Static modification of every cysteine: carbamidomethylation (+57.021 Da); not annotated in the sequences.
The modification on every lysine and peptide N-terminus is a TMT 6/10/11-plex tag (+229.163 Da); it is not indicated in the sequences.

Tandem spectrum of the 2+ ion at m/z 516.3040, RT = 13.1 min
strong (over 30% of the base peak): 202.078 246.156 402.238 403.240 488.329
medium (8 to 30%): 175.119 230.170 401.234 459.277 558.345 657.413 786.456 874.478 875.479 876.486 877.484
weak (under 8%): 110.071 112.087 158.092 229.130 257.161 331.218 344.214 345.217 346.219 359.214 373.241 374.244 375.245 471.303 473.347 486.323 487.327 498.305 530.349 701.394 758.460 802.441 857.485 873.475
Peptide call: TQVVEAR
Certainty: 0.99
Modified residues: only the fixed ones
Formula: C41[13C]4H79N12[15N]O14
Theoretical neutral mass: 1030.5974 Da
Precursor error: -3.8 ppm
Explained intensity: 30%
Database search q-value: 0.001
Cleavage: one end was not made by the enzyme
Peak labels:
246.156 → y2
175.119 → y1
786.456 → b5
230.170 → tag ion
558.345 → b3
657.413 → b4
459.277 → b2
158.092 → y1-NH3
331.218 → b1
530.349 → a3
758.460 → a5
229.130 → y2-NH3
701.394 → y6
857.485 → b6
112.087 → imm. R-NH3

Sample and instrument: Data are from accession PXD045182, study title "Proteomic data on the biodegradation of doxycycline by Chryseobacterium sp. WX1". This one is from Chryseobacterium sp. P567. Cells lysed in 8 M urea/1% SDS with sonication, BCA quantified, reduced, alkylated, digested; peptides TMT-labelled, pooled, fractionated by high-pH C18 UPLC; fractions analysed on Orbitrap Exploris 480. Sample details: strain: WX1; material: cells; time: 24 h; medium: doxycycline degradation medium. Proteolysis was carried out with trypsin. Data were collected with HCD fragmentation on Orbitrap Exploris 480.